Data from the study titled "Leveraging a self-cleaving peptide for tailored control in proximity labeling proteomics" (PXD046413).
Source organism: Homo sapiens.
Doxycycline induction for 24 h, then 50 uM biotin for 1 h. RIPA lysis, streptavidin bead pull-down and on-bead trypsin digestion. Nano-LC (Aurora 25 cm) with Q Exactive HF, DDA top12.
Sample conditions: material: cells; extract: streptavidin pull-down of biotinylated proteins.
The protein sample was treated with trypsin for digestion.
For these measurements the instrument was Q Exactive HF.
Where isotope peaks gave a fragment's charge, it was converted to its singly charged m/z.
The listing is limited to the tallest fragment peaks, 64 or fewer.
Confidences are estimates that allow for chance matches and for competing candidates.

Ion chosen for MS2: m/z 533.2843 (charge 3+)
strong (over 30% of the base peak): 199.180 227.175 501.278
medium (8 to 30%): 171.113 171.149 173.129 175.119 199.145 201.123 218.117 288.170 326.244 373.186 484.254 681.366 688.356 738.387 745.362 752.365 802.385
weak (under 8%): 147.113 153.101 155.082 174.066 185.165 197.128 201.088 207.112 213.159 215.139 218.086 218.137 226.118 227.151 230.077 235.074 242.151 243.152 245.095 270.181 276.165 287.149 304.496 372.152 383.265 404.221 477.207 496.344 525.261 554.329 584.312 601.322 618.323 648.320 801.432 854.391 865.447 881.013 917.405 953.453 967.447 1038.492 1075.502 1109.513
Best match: ILVVAANDGPM[+15.9949]PQTR (prob. 99%)
PTMs: oxidation on M11
Calculated monoisotopic mass: 1596.8294 Da
Intensity explained: 69%
Cleavages seen: 11 of 14
Species: Homo sapiens
Neutral mass: 1596.831 Da
Termini: one end was not made by the enzyme
Residues whose order the peaks leave open: V4-A5, A6-N7
Peak identities: 501.278 y_4; 199.180 a_2; 227.175 b_2; 738.387 y_7-CH4SO; 171.149 internal VV-CO; 199.145 internal VV; 802.385 y_7; 175.119 y_1; 745.362 y_6; 326.244 b_3; 681.366 y_6-CH4SO; 171.113 internal VA; 373.186 y_6++; 484.254 y_4-NH3; 1038.492 y_10-CH4SO; 917.405 y_8; 270.181 internal VVA; 245.095 internal PM[+15.9949]; 185.165 internal LV-CO; 213.159 internal LV; 584.312 y_5-CH4SO; 226.118 internal PQ; 155.082 internal GP; 383.265 internal LVVA; 276.165 y_2; 230.077 internal ND; 404.221 y_3; 242.151 internal VAA; 648.320 y_5; 496.344 b_5; 372.152 internal AAND